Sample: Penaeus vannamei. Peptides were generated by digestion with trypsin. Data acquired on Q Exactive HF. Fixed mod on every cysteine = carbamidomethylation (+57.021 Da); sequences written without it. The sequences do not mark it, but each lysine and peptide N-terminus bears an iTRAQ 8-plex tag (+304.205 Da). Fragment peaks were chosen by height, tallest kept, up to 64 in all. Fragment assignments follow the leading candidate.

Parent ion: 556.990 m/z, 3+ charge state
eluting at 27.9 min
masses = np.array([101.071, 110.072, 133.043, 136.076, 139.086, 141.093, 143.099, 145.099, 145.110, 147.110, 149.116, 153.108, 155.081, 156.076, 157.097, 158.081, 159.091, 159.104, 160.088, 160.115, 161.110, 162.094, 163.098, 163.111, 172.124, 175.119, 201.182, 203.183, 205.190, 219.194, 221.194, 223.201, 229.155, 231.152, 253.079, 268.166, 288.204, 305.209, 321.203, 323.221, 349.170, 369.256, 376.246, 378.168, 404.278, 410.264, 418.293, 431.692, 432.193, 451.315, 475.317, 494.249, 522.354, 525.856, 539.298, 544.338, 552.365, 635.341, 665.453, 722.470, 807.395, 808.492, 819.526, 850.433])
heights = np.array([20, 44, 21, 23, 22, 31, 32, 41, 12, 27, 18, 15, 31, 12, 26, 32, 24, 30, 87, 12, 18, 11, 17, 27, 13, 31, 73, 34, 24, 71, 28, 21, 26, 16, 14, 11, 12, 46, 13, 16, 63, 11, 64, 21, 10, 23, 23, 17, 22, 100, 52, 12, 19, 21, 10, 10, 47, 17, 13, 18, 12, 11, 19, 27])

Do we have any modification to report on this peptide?
Nope.

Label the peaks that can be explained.
  451.32 y1
  376.25 b1
  475.32 b2
  552.37 y2
  850.43 b5
  410.26 y5^2
  133.04 C(cam) immonium
  819.53 y5
  722.47 y4
  635.34 b3
  665.45 y3
  268.17 int. PGL

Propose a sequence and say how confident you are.
AVCTNPGLTK (firm, 99%)

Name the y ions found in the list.
y1, y2, y3, y4 and y5.

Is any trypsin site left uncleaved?
No, none.

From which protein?
Kazal-type proteinase inhibitor (Q673H2), residues 153 to 162.

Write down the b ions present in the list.
b1, b2, b3 and b5.